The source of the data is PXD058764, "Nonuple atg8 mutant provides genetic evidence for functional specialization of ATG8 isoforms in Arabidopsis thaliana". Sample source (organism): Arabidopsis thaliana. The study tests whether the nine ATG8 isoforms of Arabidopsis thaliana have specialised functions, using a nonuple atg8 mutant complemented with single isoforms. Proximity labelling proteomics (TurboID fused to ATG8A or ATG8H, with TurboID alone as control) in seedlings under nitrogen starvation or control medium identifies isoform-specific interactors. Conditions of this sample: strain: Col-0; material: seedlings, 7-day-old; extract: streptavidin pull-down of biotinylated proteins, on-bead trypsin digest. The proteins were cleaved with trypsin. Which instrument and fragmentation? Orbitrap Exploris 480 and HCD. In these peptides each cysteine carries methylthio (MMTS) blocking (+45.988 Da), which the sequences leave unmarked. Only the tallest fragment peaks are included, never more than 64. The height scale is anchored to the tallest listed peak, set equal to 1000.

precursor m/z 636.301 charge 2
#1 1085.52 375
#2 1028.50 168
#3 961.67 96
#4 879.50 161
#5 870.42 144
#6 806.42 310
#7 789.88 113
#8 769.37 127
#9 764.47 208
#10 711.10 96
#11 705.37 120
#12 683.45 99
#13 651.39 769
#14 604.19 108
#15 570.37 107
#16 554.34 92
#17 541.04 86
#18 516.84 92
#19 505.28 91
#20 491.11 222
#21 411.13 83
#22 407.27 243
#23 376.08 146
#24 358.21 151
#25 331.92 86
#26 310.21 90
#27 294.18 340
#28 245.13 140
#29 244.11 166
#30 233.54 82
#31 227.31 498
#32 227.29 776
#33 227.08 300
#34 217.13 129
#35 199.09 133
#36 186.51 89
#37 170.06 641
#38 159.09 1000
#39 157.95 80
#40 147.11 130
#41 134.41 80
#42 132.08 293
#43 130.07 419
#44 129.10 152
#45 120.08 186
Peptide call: WGCDLPFLFK
Chance of being right: 99%
PTMs: only the fixed ones | Chemical formula: C62H86N12O13S2 | Intensity explained: 42% | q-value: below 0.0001 | Measured neutral mass: 1270.587 Da
Ion assignments: 120.08 [immonium F] | 129.10 [y1-H2O] | 147.11 [y1] | 159.09 [immonium W] | 244.11 [b2] | 294.18 [y2] | 358.21 [int(LPF)] | 407.27 [y3] | 505.28 [int(PFLF)] | 554.34 [y4] | 651.39 [y5] | 764.47 [y6] | 879.50 [y7] | 1028.50 [y8] | 1085.52 [y9]